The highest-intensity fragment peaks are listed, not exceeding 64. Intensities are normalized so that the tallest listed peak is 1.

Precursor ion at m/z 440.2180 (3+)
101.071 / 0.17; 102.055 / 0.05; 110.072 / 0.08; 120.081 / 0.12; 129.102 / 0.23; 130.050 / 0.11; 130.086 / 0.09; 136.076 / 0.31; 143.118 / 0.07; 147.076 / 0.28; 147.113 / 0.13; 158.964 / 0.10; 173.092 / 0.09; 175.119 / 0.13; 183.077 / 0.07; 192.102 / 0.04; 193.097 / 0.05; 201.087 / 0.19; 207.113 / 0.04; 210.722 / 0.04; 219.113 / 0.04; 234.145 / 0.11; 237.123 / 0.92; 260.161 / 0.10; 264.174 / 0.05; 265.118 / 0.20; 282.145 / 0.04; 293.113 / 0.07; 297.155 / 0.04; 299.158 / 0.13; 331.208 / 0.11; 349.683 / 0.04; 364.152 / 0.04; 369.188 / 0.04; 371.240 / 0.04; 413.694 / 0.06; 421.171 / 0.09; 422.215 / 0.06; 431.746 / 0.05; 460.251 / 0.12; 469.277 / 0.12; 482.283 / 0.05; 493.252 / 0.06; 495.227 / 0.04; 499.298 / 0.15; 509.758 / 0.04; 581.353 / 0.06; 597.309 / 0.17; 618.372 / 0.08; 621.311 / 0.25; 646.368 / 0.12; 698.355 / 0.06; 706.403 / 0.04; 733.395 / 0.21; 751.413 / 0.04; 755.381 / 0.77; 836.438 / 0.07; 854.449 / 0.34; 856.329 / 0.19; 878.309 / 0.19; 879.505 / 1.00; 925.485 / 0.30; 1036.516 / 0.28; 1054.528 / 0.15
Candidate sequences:
1. TYEAVGTHEGVR	99%
PTMs: none | Chemical formula: C56H87N17O20 | Cleavages seen: 9 of 11 | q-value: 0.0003 | Source protein: Putative glycosyltransferase family 2 (NVIE_011320, A0A060HIL1) | Species: Nitrososphaera viennensis | Neutral mass: 1317.632 Da | Order taken from the database: T1-Y2, G10-V11
Labelled peaks: 102.055 (imm(E)), 110.072 (imm(H)), 136.076 (imm(Y)), 173.092 (internal EA-28), 175.119 (y1), 183.077 (internal EA-18), 201.087 (internal EA), 237.123 (a2), 265.118 (b2), 293.113 (internal YE), 299.158 (y5^2), 331.208 (y3), 349.683 (y6^2), 364.152 (internal YEA), 369.188 (y7-18^2), 460.251 (y4), 597.309 (y5), 698.355 (y6), 755.381 (y7), 836.438 (y8-18), 854.449 (y8), 925.485 (y9), 1036.516 (y10-18), 1054.528 (y10)

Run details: The sample under study is from Nitrososphaera viennensis EN76. Recorded for this sample: strain: EN76; material: membrane fraction; medium: freshwater medium with ammonium chloride and pyruvate; setting: continuous bioreactor culture; extract: n-dodecyl-beta-D-maltoside solubilised membrane proteins, gel bands. Digestion was done with trypsin. Acquired on Q Exactive HF. Fragment peaks have been charge-reduced to 1+ wherever their charge could be determined.